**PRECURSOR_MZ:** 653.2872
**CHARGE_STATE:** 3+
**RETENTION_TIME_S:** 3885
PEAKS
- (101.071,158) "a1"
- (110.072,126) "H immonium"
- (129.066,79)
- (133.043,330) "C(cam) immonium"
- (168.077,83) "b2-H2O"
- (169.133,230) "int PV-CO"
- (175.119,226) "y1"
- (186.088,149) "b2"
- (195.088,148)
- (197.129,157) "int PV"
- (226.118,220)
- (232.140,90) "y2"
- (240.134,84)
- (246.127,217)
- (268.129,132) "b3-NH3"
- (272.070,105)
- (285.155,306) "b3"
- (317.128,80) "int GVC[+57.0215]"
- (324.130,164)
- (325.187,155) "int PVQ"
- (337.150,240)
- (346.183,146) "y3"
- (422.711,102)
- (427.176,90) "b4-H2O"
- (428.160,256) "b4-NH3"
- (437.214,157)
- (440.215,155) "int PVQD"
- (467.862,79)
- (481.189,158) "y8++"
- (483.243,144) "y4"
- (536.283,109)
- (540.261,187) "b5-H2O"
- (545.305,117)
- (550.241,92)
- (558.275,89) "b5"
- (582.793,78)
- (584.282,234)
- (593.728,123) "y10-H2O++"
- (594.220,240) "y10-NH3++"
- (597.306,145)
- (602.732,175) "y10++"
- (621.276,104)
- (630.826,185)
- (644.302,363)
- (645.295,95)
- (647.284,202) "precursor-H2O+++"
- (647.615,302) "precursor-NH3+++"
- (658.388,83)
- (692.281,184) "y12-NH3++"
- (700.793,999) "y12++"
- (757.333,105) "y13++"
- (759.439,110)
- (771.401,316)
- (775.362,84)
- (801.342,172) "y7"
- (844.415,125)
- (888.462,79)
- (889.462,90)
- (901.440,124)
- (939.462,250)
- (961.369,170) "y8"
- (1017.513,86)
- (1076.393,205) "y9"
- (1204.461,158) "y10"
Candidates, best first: {"QGVC[+57.0215]IPVQDC[+57.0215]GC[+57.0215]THNGR": 0.99}
Theoretical neutral mass: 1956.8353 Da
Bond coverage: 12 of 16
Residues whose order the peaks leave open: Q1-G2, P6-V7, G11-T13

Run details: Sample source (organism): Homo sapiens. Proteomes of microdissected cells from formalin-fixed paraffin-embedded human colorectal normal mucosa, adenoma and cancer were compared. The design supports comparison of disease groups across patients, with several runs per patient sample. Recorded for this sample: material: colorectal tissue, microdissected cells (FFPE); clinical group: adenoma. Fragment ions were generated by HCD.